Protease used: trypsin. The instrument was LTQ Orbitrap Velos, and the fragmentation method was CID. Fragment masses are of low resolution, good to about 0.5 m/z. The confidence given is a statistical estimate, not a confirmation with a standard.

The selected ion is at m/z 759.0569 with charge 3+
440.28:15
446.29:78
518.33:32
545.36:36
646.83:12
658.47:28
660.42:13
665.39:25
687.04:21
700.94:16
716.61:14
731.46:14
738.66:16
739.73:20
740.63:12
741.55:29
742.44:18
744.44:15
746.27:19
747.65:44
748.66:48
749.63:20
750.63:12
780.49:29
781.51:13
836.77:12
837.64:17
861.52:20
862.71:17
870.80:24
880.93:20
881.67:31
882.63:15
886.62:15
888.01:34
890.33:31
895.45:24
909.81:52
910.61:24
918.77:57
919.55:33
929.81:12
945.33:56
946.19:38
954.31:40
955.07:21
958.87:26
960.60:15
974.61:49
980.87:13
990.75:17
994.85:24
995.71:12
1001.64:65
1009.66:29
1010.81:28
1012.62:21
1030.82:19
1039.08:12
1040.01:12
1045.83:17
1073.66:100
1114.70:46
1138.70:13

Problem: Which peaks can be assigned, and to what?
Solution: 518.33: y(4); 665.39: y(5); 895.45: y(7); 1138.70: y(9); 748.66: y(12)++; 890.33: y(15)++; 918.77: y(16)++; 954.31: y(17)++; 1039.08: y(19)++; 440.28: b(5); 780.49: b(9); 990.75: b(11); 781.51: b(9) iso1

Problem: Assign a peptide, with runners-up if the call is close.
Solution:
- VVAVAGPGEPLFNEETFETLR: near certain

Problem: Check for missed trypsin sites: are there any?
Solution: No site was missed.

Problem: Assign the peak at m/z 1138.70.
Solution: The peak at m/z 1138.70 belongs to y(9), i.e. the last 9 residues (NEETFETLR), charge 1+.